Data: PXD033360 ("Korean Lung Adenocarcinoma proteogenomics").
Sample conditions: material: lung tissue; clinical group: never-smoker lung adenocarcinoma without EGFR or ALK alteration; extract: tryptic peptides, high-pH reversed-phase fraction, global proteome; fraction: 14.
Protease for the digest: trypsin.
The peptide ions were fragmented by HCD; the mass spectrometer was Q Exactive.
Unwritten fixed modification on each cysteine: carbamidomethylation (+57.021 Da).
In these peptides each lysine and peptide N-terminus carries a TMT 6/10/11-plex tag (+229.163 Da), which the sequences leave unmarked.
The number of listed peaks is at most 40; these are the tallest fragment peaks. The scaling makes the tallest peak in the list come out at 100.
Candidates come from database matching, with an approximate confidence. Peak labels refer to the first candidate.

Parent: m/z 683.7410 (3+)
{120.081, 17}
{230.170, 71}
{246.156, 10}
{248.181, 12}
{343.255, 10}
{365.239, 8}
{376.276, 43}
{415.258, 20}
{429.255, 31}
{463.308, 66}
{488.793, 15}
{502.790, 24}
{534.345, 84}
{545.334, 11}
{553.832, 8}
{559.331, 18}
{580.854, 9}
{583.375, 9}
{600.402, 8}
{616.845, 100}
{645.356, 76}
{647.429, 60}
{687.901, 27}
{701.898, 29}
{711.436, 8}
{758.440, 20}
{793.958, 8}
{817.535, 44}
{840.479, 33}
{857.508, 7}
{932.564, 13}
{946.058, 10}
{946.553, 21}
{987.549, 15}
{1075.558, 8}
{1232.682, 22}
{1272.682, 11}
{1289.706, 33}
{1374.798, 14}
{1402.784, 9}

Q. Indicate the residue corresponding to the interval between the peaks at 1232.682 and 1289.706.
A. The distance between the peaks is 57.024, which fits the residue mass of glycine (G), 57.021.

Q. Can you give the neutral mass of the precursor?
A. Applying (m/z − 1.00728) × 3 yields 2048.201 Da.

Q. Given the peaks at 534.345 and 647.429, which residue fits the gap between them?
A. The gap equals 113.084 and corresponds to leucine or isoleucine (L/I), which has a residue mass of 113.084.

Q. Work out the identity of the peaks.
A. y1 +K = 376.276, y2 +S = 463.308, y3 +A = 534.345, y4 +L = 647.429, y6 +GI = 817.535, y7 +D = 932.564, b1 +I = 343.255, b3 +TR = 600.402, b5 +QE = 857.508, b5++ = 429.255, b6++ +F = 502.790, b7++ +I = 559.331, b8 +D = 1232.682, b8++ = 616.845, b9 +G = 1289.706, b9++ = 645.356, b10 +I = 1402.784, b10++ = 701.898, b11++ +L = 758.440, b12++ +A = 793.958, b3-NH3 = 583.375, b4-NH3 = 711.436, b5-NH3 = 840.479, b6-NH3 = 987.549, b9-NH3 = 1272.682, a10 = 1374.798, imm F = 120.081, cleaved tag = 230.170

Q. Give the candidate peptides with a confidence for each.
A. ITRQEFIDGILASK, probability 99%